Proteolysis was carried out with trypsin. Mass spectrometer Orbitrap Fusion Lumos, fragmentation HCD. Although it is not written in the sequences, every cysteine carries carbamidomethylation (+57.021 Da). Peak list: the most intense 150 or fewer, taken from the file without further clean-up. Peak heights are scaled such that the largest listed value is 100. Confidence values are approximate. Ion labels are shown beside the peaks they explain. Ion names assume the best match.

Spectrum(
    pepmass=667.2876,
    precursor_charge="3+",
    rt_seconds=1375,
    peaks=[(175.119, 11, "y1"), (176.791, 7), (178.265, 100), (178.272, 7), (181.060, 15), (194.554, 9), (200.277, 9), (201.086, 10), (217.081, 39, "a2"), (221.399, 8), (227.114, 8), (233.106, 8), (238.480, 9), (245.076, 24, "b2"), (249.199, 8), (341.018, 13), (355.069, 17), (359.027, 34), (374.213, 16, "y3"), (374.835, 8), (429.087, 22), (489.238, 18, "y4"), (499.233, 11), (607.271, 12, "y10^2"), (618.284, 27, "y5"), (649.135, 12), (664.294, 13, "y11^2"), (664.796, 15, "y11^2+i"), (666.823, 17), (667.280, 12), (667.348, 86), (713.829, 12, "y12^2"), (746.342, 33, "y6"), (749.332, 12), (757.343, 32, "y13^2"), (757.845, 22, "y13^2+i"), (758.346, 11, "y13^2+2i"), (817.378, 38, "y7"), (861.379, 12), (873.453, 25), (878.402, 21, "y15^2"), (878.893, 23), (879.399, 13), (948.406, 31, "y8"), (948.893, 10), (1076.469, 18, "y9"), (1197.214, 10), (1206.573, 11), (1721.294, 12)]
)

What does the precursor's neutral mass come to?
The calculation (m/z − 1.00728) × 3 returns 1998.841 Da.

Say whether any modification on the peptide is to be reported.
None.

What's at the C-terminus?
The residue is arginine (R).

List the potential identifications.
DENQSVNHQMAQEDAQR
Probability correct: 99%
Next best: n/a